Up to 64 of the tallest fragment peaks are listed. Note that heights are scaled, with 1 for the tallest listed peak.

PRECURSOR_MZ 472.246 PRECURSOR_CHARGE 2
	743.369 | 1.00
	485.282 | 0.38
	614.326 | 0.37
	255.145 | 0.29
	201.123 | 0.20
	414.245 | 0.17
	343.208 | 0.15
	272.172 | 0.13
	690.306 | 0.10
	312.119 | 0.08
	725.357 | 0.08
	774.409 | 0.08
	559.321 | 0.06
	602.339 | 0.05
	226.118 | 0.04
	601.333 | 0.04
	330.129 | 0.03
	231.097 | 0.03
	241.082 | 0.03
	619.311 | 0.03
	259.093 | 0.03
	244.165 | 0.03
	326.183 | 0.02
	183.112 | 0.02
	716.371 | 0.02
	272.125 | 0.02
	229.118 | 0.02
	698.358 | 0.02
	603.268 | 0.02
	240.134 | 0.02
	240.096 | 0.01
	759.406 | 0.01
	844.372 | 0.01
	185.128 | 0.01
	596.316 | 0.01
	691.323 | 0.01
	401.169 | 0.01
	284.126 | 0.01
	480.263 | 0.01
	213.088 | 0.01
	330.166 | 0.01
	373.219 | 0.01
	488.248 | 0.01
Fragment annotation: 272.172 is y2+; 343.208 is y3+; 414.245 is y4+; 485.282 is y5+; 614.326 is y6+; 743.369 is y7+; 201.123 is b2+; 330.166 is b3+; 255.145 is y2-NH3+; 326.183 is y3-NH3+; 596.316 is y6-H2O+; 725.357 is y7-H2O+; 183.112 is b2-H2O+; 229.118 is internal VE; 231.097 is internal EE-CO; 240.134 is internal AAP; 241.082 is internal EE-H2O; 259.093 is internal EE; 272.125 is internal EAA; 312.119 is internal EEA-H2O; 330.129 is internal EEA; 401.169 is internal EEAA
Assignment: TVEEAAAPR (very strong)
Calculated monoisotopic mass: 942.4771 Da
Matched intensity: 84%
Cleavages seen: 6 of 8
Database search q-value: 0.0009
Protein match: Calcium/calmodulin-dependent protein kinase type IV (CAMK4, Q16566)
Protein's organism: Homo sapiens
Order not fixed by the main ion series: T1-V2, P8-R9

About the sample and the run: The sample was obtained from Homo sapiens. The sample: strain: SupT1; material: whole-cell lysate; dataset: whole-cell proteome. Protease: trypsin. Acquired on Q Exactive. Peaks come from MaxQuant's processed lists, in which most multiply charged fragments are given as 1+.